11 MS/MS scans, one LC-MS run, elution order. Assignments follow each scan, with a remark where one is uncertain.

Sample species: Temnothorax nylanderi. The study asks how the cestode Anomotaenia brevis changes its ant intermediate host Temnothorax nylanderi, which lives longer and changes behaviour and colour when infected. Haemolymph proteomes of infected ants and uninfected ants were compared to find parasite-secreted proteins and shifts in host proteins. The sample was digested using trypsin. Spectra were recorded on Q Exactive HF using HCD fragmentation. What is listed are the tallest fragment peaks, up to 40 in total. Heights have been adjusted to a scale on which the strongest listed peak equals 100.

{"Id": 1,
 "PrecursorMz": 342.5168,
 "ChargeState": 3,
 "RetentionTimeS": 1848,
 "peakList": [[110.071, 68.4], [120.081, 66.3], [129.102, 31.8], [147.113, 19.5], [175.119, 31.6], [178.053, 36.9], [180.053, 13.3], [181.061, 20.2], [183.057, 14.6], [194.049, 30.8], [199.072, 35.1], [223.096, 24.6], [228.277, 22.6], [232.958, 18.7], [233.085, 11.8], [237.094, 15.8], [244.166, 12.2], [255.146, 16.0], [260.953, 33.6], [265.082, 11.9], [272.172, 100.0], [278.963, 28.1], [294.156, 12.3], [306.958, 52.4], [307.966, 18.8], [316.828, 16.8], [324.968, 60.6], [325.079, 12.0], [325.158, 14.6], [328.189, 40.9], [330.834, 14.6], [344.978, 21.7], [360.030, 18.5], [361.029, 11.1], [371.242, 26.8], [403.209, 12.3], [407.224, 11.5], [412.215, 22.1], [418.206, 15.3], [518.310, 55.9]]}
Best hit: NPSAHFVPR isolated at M+1 (very strong)
Bonds covered: 6 of 8
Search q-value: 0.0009
Order taken from the database: N1-P2, S3-A4
Assignments: 110.071 is imm(H), 120.081 is imm(F), 175.119 is y1, 255.146 is y2-NH3, 272.172 is y2, 328.189 is y5++, 371.242 is y3, 407.224 is y7++, 518.310 is y4

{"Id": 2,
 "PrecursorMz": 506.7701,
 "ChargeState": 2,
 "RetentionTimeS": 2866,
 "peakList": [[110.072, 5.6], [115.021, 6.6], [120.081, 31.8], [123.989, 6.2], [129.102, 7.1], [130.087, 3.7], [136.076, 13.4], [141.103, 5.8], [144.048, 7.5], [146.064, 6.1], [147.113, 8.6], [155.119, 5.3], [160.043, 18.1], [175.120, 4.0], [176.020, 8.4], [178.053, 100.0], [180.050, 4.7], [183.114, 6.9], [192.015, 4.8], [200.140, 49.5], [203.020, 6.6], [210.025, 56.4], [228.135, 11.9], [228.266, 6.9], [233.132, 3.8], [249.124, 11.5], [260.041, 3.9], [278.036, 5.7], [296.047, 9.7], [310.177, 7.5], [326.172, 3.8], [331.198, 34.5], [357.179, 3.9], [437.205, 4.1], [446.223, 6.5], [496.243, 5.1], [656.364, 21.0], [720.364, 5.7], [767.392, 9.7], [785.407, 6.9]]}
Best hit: [Carbamidomethyl]-GIEPLDPSK (moderate)
Assignments: 129.102 is y1-H2O, 130.087 is y1-NH3, 147.113 is y1, 200.140 is a2, 228.135 is b2, 326.172 is int. PLD, 331.198 is y3, 357.179 is b3, 446.223 is y4, 656.364 is y6, 767.392 is y7-H2O, 785.407 is y7

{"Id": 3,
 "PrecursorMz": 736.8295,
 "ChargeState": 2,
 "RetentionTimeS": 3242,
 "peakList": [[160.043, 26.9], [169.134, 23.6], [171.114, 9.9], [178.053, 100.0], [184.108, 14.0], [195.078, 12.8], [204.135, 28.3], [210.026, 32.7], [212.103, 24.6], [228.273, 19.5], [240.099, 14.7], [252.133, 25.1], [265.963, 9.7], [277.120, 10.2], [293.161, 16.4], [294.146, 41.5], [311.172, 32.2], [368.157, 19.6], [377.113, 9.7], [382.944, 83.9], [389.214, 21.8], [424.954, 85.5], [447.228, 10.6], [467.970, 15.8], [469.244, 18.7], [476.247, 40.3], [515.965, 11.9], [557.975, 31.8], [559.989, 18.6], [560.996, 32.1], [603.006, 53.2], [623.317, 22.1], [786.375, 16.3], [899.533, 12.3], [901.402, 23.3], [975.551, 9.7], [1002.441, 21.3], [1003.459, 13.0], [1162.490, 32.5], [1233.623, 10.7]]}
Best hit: none found

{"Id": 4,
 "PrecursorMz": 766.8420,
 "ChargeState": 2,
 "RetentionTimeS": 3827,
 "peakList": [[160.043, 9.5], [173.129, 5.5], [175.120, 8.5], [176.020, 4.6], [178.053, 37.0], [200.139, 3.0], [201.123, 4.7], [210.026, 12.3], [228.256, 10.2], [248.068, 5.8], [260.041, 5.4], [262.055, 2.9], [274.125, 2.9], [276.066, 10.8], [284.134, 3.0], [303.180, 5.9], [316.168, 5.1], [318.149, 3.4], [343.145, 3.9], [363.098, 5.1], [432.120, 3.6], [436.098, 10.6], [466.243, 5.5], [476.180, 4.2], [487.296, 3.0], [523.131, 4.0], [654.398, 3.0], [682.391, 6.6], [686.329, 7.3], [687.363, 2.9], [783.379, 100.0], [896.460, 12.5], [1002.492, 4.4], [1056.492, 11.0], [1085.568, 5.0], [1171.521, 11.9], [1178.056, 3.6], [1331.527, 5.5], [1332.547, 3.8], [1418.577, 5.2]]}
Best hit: ISC[Carbamidomethyl]DC[Carbamidomethyl]LPGYYGAR isolated at M+1 (very strong)
Bonds covered: 10 of 12
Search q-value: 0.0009
Order taken from the database: G8-Y9, G11-A12
Assignments: 173.129 is a2, 175.120 is y1, 201.123 is b2, 248.068 is int. SC[Carbamidomethyl], 276.066 is int. C[Carbamidomethyl]D, 303.180 is y3, 343.145 is b3-H2O, 363.098 is int. SC[Carbamidomethyl]D, 436.098 is int. C[Carbamidomethyl]DC[Carbamidomethyl], 466.243 is y4, 476.180 is b4, 523.131 is int. SC[Carbamidomethyl]DC[Carbamidomethyl], 686.329 is y6, 783.379 is y7, 896.460 is y8, 1056.492 is y9, 1171.521 is y10, 1331.527 is y11, 1418.577 is y12

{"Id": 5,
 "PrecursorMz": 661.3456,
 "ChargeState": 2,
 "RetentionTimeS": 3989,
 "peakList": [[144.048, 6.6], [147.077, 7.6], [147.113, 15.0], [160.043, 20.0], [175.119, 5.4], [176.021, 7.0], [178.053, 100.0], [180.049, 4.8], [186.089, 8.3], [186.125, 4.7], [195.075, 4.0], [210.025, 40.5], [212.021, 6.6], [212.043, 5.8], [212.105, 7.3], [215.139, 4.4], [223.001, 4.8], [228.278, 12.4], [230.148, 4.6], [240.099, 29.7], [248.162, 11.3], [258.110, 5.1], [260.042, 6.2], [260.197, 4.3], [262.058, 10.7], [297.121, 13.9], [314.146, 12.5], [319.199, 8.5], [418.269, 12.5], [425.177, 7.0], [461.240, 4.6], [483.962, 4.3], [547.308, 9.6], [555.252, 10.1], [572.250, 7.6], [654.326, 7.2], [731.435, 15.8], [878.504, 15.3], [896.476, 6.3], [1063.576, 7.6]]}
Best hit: EQGQFALEVATK isolated at M+1 (very strong)
Bonds covered: 8 of 11
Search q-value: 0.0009
Order taken from the database: E1-Q2, G3-Q4, A6-L7
Assignments: 147.113 is y1, 230.148 is y2-H2O, 240.099 is b2-H2O, 248.162 is y2, 258.110 is b2, 297.121 is b3-H2O, 314.146 is int. QGQ, 319.199 is y3, 418.269 is y4, 425.177 is b4-H2O, 461.240 is int. FALE, 547.308 is y5, 572.250 is b5-H2O, 731.435 is y7, 878.504 is y8, 1063.576 is y10

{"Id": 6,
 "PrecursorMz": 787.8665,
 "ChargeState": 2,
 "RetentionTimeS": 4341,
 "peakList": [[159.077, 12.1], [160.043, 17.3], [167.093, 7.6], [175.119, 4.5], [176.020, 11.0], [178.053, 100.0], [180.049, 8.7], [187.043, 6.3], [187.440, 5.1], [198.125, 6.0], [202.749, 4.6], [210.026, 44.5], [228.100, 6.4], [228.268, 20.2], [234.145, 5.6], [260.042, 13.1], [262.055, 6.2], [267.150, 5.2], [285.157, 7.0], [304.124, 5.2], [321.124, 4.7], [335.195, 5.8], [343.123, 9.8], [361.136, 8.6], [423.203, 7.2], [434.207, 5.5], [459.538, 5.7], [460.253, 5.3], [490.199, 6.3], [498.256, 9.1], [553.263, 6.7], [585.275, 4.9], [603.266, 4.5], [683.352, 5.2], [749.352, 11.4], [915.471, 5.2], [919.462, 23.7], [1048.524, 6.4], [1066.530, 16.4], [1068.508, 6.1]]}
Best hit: GTSDFFGLNHYTSK isolated at M+1 (strong)
Bonds covered: 8 of 13
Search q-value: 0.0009
Order taken from the database: G1-T2, S3-D4, G7-L8, N9-H10, S13-K14
Assignments: 159.077 is b2, 228.100 is b3-H2O, 234.145 is y2, 285.157 is int. GLN, 335.195 is y3, 343.123 is b4-H2O, 361.136 is b4, 490.199 is b5-H2O, 498.256 is y4, 749.352 is y6, 919.462 is y8, 1048.524 is y9-H2O, 1066.530 is y9

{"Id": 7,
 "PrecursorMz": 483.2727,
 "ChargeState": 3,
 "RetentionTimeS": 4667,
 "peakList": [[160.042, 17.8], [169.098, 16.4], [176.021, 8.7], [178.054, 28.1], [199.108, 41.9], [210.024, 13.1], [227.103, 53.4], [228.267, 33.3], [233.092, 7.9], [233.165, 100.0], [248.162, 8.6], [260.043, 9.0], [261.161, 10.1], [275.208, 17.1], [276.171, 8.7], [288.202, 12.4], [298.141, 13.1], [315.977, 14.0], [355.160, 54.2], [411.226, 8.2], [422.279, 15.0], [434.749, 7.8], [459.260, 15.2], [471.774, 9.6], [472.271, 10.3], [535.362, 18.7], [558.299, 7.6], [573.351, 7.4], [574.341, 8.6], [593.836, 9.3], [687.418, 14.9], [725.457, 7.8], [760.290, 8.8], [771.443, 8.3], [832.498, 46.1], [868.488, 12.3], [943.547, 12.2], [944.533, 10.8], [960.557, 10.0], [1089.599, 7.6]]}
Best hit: FLPEQPAELFKK isolated at M+1 (very strong)
Bonds covered: 7 of 11
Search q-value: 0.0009
Order taken from the database: F1-L2, P6-E8
Assignments: 233.165 is a2, 261.161 is b2, 275.208 is y2, 298.141 is int. PAE, 355.160 is int. PEQ, 411.226 is int. PAEL, 422.279 is y3, 471.774 is y8-H2O++, 472.271 is y8-NH3++, 535.362 is y4, 558.299 is int. PAELF, 593.836 is y10++, 832.498 is y7, 960.557 is y8, 1089.599 is y9

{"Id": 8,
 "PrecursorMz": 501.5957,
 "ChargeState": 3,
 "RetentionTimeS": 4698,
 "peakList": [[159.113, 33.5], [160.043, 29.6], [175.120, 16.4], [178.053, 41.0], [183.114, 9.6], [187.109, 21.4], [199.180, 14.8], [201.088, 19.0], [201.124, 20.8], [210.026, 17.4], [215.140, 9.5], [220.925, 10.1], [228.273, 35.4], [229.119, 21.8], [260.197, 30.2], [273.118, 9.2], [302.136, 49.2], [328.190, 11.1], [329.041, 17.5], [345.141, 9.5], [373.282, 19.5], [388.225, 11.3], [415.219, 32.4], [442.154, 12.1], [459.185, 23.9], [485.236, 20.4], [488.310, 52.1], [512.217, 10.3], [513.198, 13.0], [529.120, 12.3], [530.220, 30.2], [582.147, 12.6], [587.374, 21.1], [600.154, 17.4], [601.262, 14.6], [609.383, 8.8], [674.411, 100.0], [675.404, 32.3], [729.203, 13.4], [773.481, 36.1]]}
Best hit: [Carbamidomethyl]-AGSGEAAEVSVDLLK (weak) / AGSGE[Carbamidomethyl]AAEVSVDLLK (very weak)
Assignments (first sequence): 260.197 is y2, 273.118 is b3, 302.136 is int. SVD, 328.190 is int. VDL, 345.141 is int. SGEA, 373.282 is y3, 415.219 is int. EVSV, 459.185 is b5, 488.310 is y4, 512.217 is b6-H2O, 530.220 is b6, 587.374 is y5, 601.262 is b7, 674.411 is y6, 773.481 is y7

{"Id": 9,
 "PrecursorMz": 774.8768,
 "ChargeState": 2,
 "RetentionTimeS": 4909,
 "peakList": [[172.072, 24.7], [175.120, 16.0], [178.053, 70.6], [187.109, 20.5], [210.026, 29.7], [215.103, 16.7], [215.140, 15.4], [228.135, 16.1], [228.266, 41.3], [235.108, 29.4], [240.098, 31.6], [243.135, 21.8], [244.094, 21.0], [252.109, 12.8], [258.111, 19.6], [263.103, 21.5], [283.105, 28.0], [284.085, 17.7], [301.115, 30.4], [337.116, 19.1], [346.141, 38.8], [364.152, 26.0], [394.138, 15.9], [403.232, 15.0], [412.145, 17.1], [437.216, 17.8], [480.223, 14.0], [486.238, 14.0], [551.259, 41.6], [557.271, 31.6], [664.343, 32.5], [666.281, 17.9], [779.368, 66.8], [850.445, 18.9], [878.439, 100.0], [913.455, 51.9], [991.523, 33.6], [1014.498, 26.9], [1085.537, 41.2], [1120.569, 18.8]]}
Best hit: DFTVATPEEFVHR isolated at M+1 (strong)
Bonds covered: 6 of 12
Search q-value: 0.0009
Order taken from the database: D1-F2, P7-H12
Assignments: 175.120 is y1, 235.108 is a2, 263.103 is b2, 346.141 is b3-H2O, 364.152 is b3, 913.455 is y7, 1014.498 is y8, 1085.537 is y9

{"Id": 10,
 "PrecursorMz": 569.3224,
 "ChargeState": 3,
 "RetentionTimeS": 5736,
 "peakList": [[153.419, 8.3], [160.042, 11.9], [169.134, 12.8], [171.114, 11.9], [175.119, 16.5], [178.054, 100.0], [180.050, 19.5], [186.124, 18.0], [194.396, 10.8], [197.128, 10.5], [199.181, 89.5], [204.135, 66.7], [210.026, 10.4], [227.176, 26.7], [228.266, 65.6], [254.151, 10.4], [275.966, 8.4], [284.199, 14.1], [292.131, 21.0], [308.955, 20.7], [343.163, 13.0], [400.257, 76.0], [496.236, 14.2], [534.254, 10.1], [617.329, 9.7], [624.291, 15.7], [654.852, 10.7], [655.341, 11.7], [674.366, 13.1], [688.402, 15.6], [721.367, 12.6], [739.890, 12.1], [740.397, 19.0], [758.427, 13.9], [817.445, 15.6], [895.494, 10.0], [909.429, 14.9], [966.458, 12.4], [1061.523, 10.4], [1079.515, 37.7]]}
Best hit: ILGLGDLGAHGMGIPVGK isolated at M+1 (strong)
Bonds covered: 7 of 17
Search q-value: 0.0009
Order taken from the database: G5-A9, G11-I14, P15-V16, G17-K18
Assignments: 186.124 is y2-H2O, 199.181 is a2, 204.135 is y2, 227.176 is b2, 254.151 is int. PVG, 284.199 is b3, 343.163 is int. GLGD, 400.257 is y4, 617.329 is y13-H2O++, 654.852 is y14++, 739.890 is y16++, 740.397 is y16++ isotope, 758.427 is y8, 895.494 is y9

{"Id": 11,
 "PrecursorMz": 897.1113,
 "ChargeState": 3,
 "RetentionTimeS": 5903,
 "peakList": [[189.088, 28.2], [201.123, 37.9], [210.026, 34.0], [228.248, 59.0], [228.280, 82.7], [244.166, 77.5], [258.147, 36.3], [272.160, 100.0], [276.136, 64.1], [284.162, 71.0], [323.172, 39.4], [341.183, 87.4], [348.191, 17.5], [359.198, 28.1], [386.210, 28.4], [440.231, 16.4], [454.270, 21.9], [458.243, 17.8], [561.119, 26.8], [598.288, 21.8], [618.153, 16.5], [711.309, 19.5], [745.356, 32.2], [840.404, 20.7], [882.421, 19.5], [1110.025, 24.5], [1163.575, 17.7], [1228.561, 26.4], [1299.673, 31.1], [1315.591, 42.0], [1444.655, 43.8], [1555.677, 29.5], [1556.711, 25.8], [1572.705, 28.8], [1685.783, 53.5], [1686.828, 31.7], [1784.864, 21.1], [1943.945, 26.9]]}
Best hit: AVTSLFQSAVIQESGSTTHHEVDVF (strong)
Bonds covered: 10 of 24
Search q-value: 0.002
Termini: one end was not made by the enzyme
Order taken from the database: A1-T3, L5-A9, G15-T18, H20-F25
Assignments: 189.088 is int. TS, 201.123 is int. VT, 244.166 is a3, 258.147 is int. SAV, 272.160 is b3, 276.136 is int. FQ, 341.183 is b4-H2O, 348.191 is int. SLF, 359.198 is b4, 454.270 is b5-H2O, 745.356 is y6, 882.421 is y7, 1228.561 is y11, 1315.591 is y12, 1444.655 is y13, 1555.677 is y14-NH3, 1572.705 is y14, 1685.783 is y15, 1784.864 is y16